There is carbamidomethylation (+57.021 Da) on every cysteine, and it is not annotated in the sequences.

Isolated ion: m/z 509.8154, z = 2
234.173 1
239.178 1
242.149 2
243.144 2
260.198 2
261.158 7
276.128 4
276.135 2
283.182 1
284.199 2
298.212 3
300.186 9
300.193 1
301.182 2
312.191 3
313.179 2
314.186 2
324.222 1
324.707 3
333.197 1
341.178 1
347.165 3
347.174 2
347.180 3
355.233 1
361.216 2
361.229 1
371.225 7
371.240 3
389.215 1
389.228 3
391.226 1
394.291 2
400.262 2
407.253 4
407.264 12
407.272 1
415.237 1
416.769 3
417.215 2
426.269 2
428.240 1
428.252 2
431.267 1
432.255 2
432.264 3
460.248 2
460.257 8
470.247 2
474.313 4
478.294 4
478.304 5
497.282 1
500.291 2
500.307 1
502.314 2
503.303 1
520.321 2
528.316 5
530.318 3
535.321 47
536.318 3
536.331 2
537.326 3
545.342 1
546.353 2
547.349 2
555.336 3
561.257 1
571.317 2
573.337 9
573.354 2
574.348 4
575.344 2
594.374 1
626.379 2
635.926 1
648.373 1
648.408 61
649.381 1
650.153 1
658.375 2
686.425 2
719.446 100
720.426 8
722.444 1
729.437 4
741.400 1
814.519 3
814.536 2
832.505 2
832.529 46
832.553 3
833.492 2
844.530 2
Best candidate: SVIAIGAFLK [99%]
Modified residues: none
Calculated mass: 1017.6223 Da
Bonds covered: 7 of 9
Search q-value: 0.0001
From protein: DRTGG domain-containing protein (NEF87_001707, A0ABY6HPJ4)
Position in protein: 37-46
Protein's organism: Candidatus Lokiarchaeum
Stretches of unproven order: S1-V2, L9-K10
Fragment ions:
242.149  internal AIG
260.198  y2
261.158  internal FL
276.135  internal GAF
284.199  internal VIA
298.212  internal IAI
300.193  b3
324.707  y6++
355.233  internal IAIG
371.225  b4
407.264  y3
416.769  y8++
478.304  y4
535.321  y5
648.408  y6
719.446  y7
832.529  y8

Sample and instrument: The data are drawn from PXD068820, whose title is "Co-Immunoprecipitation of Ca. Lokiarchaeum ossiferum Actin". The sample analysed here came from Candidatus Lokiarchaeum ossiferum. Recorded for this sample: material: formaldehyde-crosslinked cell lysate; treatment: anti-Lokiactin antibody pull-down; extract: immunoprecipitation, on-bead digest. Proteins were digested with trypsin. MS used: timsTOF HT.